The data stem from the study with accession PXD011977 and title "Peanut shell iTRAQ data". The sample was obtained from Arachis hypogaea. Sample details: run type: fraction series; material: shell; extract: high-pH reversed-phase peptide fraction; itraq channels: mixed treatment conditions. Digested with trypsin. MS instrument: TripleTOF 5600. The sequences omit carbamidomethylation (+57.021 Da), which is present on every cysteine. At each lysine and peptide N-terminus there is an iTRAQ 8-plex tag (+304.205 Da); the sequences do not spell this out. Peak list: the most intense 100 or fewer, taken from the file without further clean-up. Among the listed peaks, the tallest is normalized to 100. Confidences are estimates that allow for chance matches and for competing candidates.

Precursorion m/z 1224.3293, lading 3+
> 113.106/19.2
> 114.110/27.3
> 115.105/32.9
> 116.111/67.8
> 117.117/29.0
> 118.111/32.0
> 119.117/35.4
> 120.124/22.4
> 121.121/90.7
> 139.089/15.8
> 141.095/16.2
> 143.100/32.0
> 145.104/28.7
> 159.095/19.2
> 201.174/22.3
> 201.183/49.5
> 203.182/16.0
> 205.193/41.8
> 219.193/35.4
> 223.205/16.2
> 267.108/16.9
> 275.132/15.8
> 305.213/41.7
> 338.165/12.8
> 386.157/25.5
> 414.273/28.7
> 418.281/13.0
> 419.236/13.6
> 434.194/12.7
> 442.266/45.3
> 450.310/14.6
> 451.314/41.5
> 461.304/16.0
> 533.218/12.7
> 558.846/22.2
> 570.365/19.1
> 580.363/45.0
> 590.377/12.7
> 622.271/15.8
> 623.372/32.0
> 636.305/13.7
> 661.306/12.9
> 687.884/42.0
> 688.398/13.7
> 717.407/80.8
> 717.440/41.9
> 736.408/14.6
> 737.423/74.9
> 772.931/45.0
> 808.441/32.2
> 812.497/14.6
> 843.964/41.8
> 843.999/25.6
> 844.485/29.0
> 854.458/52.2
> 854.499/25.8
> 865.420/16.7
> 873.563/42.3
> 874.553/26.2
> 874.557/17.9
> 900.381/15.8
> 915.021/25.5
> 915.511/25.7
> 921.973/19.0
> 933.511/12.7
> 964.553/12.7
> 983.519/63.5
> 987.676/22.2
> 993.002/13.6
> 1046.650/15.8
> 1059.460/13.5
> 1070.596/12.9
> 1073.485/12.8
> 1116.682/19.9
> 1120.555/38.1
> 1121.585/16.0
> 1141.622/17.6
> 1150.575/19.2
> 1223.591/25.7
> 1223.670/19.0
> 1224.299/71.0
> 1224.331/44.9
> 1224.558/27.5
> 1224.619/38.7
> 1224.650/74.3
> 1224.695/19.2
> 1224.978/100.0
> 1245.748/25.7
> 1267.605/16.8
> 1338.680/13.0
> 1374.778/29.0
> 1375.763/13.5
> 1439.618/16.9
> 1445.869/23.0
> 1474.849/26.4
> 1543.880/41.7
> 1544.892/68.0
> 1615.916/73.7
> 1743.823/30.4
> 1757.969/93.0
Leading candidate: HKIEEEVAAAAAVGSGGFAFHEHHEK, firm, 99%
Chemical formula: C143[13C]21H252N45[15N]3O47
Precursor mass error: +6.6 ppm
Peaks accounted for: 1757.969 is b(11), 121.121 is reporter, 717.407 is y(3), 737.423 is b(7)(2+), 1615.916 is b(9), 1544.892 is b(8), 116.111 is reporter, 983.519 is y(5), 854.458 is y(4), 442.266 is b(1), 580.363 is y(2), 772.931 is b(8)(2+), 687.884 is b(6)(2+), 305.213 is whole tag, 451.314 is y(1), 1120.555 is y(6), 119.117 is reporter, 115.105 is reporter, 118.111 is reporter, 623.372 is b(5)(2+), 1743.823 is y(13), 1374.778 is b(6), 117.117 is reporter, 414.273 is a(1), 114.110 is reporter, 874.553 is b(2), 1245.748 is b(5), 843.999 is b(10)(2+), 915.021 is b(12)(2+), 558.846 is b(4)(2+), 1116.682 is b(4), 113.106 is reporter, 921.973 is y(14)(2+), 267.108 is HE internal, 419.236 is y(4)-NH3(2+), 993.002 is y(16)(2+), 1338.680 is y(8), 964.553 is b(13)(2+)